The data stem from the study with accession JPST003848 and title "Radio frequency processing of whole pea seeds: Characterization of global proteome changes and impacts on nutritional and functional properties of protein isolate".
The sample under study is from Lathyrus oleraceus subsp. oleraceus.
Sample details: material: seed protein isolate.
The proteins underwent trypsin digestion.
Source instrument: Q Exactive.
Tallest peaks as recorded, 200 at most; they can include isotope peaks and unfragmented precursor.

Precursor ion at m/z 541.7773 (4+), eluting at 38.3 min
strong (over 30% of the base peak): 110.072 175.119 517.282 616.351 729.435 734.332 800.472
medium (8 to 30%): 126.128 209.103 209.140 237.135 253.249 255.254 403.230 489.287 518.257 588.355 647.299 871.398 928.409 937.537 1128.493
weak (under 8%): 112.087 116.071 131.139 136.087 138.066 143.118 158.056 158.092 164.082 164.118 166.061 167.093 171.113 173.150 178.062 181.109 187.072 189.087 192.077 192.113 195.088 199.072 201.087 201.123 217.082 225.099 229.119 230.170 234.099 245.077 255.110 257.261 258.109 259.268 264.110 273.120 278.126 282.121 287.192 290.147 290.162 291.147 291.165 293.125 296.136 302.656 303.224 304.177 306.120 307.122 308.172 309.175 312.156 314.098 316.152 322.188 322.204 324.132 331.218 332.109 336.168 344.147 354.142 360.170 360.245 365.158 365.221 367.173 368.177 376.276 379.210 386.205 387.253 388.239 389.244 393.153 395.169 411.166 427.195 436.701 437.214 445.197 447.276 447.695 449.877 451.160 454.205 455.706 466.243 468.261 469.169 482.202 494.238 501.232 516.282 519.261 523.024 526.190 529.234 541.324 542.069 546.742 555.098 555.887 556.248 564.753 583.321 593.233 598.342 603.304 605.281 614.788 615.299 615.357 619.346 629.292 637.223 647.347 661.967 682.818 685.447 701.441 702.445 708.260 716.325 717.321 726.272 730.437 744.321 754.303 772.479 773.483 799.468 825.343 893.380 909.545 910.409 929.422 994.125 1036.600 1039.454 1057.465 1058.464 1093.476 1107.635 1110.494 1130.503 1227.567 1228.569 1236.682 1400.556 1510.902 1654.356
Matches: {"(+229.16)-TGEVIAHVAEGHSEDIDR": "99%"}
Calculated monoisotopic mass: 2163.0759 Da
Backbone bonds with an ion: 17 of 17
Protein: aldehyde dehydrogenase (NAD(+)) (KIW84_043710, A0A9D5APG0)
Location: 85-102
Organism: Pisum sativum
Peak labels:
110.072  immonium H
112.087  immonium R-17
126.128  tag reporter
131.139  tag reporter
143.118  internal-VA-28
158.092  y1-17
167.093  internal-GH-28
171.113  internal-VA
175.119  y1
181.109  internal-AH-28
187.072  internal-GE
189.087  internal-SE-28
195.088  internal-GH
199.072  internal-SE-18
201.087  internal-AE
201.123  internal-EV-28
209.103  internal-AH
209.140  internal-HV-28
217.082  internal-SE
225.099  internal-HS
229.119  internal-EV
230.170  cleaved tag
237.135  internal-HV
245.077  internal-ED
258.109  internal-AEG
264.110  internal-GHS-18
273.120  y2-17
282.121  internal-GHS
290.147  y2
291.147  y2 13C
303.224  a1
306.120  internal-EGH-18
307.122  internal-EGH-18 13C
308.172  internal-AHV
309.175  internal-AHV 13C
314.098  internal-SED-18
322.188  internal-IAH
324.132  internal-EGH
331.218  b1
332.109  internal-SED
344.147  internal-DID
354.142  internal-HSE
360.245  a2
379.210  internal-AHVA
386.205  y3-17
388.239  b2
389.244  b2 13C
395.169  internal-AEGH
403.230  y3
411.166  internal-EGHS
427.195  y7-18^2
437.214  internal-HVAE
445.197  internal-SEDI
455.706  y8-18^2
469.169  internal-HSED
489.287  a3
501.232  y4-17
517.282  b3
518.257  y4
519.261  y4 13C
529.234  y9^2
564.753  y10^2
588.355  a4
598.342  b4-18
605.281  y11-18^2
616.351  b4
629.292  y5-18
647.299  y5
682.818  y12^2
701.441  a5
702.445  a5 13C
716.325  y6-18
729.435  b5
730.437  b5 13C
734.332  y6
772.479  a6
773.483  a6 13C
800.472  b6
871.398  y7
910.409  y8-18
928.409  y8
937.537  b7
1036.600  b8
1039.454  y9-18
1107.635  b9
1128.493  y10
1227.567  y11
1228.569  y11 13C
1236.682  b10